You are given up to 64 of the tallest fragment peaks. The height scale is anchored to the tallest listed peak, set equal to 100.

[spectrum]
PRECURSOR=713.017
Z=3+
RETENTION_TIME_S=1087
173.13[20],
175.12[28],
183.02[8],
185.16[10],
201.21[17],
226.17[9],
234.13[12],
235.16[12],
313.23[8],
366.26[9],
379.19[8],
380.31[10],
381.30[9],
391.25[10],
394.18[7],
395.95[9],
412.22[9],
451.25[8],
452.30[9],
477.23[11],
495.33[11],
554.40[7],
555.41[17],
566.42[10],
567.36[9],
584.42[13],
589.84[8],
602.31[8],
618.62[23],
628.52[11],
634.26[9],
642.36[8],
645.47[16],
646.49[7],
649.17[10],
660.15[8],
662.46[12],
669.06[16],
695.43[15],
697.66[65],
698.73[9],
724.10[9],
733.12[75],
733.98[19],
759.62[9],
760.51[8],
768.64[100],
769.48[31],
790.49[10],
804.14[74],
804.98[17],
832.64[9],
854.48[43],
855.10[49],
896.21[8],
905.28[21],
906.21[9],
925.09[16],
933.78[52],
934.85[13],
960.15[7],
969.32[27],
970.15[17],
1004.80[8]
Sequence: EAAGTTAAAGTGGTTEQPPRHR 99%
Modified residues: none
Molecular formula: C86H141N31O33
Share of listed intensity explained: 57%
Backbone bonds with an ion: 14 of 21
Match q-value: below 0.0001
Protein's organism: Mus musculus
Order taken from the database: G4-T5, G13-E16, P18-H21
Fragment matches:
768.64: y15(2+)
733.12: y14(2+)
804.14: y16(2+)
697.66: y13(2+)
933.78: y19(2+)
854.48: y17(2+)
175.12: y1
969.32: y20(2+)
618.62: y11(2+)
173.13: a2
201.21: b2
669.06: y12(2+)
645.47: y5-NH3 or a8
584.42: b7-H2O
662.46: y5
790.49: y6
412.22: b5-H2O
395.95: y6(2+)
602.31: b7
589.84: y10(2+)
1004.80: y21(2+)
896.21: y18-H2O(2+)
660.15: y12-H2O(2+)
960.15: y20-H2O(2+)

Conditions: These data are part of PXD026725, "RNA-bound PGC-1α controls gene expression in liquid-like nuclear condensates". This one is from Mus musculus. The digestion used trypsin. MS2 resolution: low (0.5 m/z tolerance).